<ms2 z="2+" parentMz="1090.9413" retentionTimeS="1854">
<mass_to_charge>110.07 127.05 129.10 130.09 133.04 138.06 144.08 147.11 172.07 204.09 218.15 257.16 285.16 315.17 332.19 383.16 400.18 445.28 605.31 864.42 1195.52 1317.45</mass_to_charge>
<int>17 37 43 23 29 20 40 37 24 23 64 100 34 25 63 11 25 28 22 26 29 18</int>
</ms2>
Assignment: [Carbamidomethyl]-NLDEC[Carbamidomethyl]C[Carbamidomethyl]HSEDSTAC[Carbamidomethyl]LNAK (prob. 85%)
Modified residues: carbamidomethylation on the N-terminus, carbamidomethylation on C5, carbamidomethylation on C6 and carbamidomethylation on C14
Calculated monoisotopic mass: 2179.8569 Da
Share of listed intensity explained: 89%
From protein: Vitamin D-binding protein (GC, F6T0P6)
Protein positions: 385-402
Protein's organism: Equus caballus
Assignments:
147.11 → y1
218.15 → y2
332.19 → y3
445.28 → y4
605.31 → y5
864.42 → y8
1195.52 → y11
172.07 → b1
285.16 → b2
400.18 → b3
1317.45 → b10
129.10 → y1-H2O
130.09 → y1-NH3
315.17 → y3-NH3
383.16 → b3-NH3
144.08 → a1
257.16 → a2
110.07 → immonium H
133.04 → immonium C(cam)

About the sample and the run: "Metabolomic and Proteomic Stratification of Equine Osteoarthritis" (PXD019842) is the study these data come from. The specimen is from Equus caballus. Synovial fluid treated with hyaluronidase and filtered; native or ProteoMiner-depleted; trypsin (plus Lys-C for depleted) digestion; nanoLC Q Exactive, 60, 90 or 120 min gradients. Experimental condition: material: synovial fluid; extract: ProteoMiner depleted. Peptides were produced with trypsin as the protease. MS/MS acquired on Q Exactive.